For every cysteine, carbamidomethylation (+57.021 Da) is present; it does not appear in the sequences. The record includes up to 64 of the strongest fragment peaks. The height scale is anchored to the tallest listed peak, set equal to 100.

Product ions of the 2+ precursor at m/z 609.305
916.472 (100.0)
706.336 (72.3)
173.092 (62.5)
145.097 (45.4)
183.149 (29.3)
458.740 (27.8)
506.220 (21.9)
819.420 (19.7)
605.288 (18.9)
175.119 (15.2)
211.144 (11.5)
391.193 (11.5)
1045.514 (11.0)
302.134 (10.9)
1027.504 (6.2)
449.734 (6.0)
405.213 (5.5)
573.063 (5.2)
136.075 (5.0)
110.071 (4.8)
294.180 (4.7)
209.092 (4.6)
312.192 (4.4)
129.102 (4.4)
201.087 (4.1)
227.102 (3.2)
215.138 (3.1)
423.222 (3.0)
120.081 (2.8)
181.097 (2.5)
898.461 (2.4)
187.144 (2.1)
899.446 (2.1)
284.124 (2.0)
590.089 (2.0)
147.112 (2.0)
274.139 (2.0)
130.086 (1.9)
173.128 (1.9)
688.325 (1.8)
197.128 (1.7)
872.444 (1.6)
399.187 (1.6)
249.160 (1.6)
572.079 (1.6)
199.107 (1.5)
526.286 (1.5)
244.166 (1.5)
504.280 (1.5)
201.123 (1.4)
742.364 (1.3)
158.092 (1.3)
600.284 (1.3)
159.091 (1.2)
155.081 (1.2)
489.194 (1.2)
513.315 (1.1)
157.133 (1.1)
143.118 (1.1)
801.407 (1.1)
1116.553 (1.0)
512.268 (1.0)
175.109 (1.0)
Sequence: TAEPITVDTDR
Match confidence: 99%
Other candidates: none found
Modifications: none
Elemental formula: C50H84N14O21
Monoisotopic mass: 1216.5935 Da
Backbone bonds with an ion: 9 of 10
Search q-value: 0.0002
Residues whose order the peaks leave open: T9-D10
What each peak is: y8+ 916.472, y6+ 706.336, b2+ 173.092, a2+ 145.097, int. PI-CO 183.149, y8++ 458.740, y4+ 506.220, y7+ 819.420, y5+ 605.288, y1+ 175.119, int. PI 211.144, y3+ 391.193, y9+ 1045.514, b3+ 302.134, y9-H2O+ 1027.504, y8-H2O++ 449.734, int. PIT-H2O 294.180, int. EP-H2O 209.092, int. PIT 312.192, int. AE 201.087, int. EP 227.102, int. IT 215.138, y8-H2O+ 898.461, int. IT-CO 187.144, y8-NH3+ 899.446, b3-H2O+ 284.124, a3+ 274.139, int. TV-CO 173.128, y6-H2O+ 688.325, int. IT-H2O 197.128, b4+ 399.187, int. EP-CO 199.107, int. PITVD 526.286, int. TV 201.123, y1-NH3+ 158.092, b2-H2O+ 155.081, y4-NH3+ 489.194, y7-H2O+ 801.407, y10+ 1116.553, b5+ 512.268

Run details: Experimental condition: organism: Brassica napus; material: rapeseed protein isolate; extract: alkaline extraction, acid precipitation, soluble at pH 7.2, ultrafiltration 3 kDa. Digestion of the proteins employed trypsin. Fragmentation was carried out by HCD, with Orbitrap Exploris 480 as the instrument.